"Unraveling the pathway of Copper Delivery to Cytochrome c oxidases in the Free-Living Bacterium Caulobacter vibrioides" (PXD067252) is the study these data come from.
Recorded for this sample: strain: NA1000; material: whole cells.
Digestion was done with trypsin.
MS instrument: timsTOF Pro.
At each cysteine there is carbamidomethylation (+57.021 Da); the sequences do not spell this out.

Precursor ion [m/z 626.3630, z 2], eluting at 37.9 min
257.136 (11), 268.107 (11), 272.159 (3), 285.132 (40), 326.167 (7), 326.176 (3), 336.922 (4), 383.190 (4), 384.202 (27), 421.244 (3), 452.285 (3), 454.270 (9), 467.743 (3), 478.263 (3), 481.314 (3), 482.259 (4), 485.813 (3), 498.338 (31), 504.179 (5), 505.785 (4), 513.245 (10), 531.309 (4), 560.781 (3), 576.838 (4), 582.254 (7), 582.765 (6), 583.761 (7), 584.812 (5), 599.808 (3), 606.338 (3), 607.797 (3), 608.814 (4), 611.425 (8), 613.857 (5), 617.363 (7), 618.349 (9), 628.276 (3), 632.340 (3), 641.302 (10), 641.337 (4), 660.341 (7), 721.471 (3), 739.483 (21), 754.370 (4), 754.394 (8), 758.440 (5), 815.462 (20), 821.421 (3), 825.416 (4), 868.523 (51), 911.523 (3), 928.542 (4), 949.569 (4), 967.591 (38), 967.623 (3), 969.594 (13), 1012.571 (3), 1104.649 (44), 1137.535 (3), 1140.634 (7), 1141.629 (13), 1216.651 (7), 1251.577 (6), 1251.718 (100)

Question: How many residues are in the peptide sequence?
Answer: 10 residues in total.

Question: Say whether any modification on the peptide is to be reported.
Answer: The answer is no.

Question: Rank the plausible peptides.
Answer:
1. FHVEQLPLLR, probability 99%

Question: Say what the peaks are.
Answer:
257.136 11 a2
268.107 11 none
272.159 3 none
285.132 40 b2
326.167 7 none
326.176 3 none
336.922 4 none
383.190 4 none
384.202 27 b3
421.244 3 none
452.285 3 int. QLPL
454.270 9 none
467.743 3 none
478.263 3 none
481.314 3 y4-NH3
482.259 4 none
485.813 3 none
498.338 31 y4
504.179 5 none
505.785 4 none
513.245 10 b4
531.309 4 none
560.781 3 none
576.838 4 none
582.254 7 none
582.765 6 none
583.761 7 none
584.812 5 none
599.808 3 none
606.338 3 none
607.797 3 none
608.814 4 none
611.425 8 y5
613.857 5 none
617.363 7 p-H2O²⁺
618.349 9 none
628.276 3 none
632.340 3 none
641.302 10 b5
641.337 4 none
660.341 7 none
721.471 3 none
739.483 21 y6
754.370 4 none
754.394 8 b6
758.440 5 none
815.462 20 none
821.421 3 none
825.416 4 none
868.523 51 y7
911.523 3 none
928.542 4 none
949.569 4 none
967.591 38 y8
967.623 3 none
969.594 13 none
1012.571 3 none
1104.649 44 y9
1137.535 3 none
1140.634 7 none
1141.629 13 none
1216.651 7 none
1251.577 6 none
1251.718 100 p

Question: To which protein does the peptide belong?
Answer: TetR family transcriptional regulator (CCNA_00769, A0A0H3C4K4), residues 114 to 123.

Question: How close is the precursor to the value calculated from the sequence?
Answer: -1.7 ppm, based on a calculated m/z of 626.3640.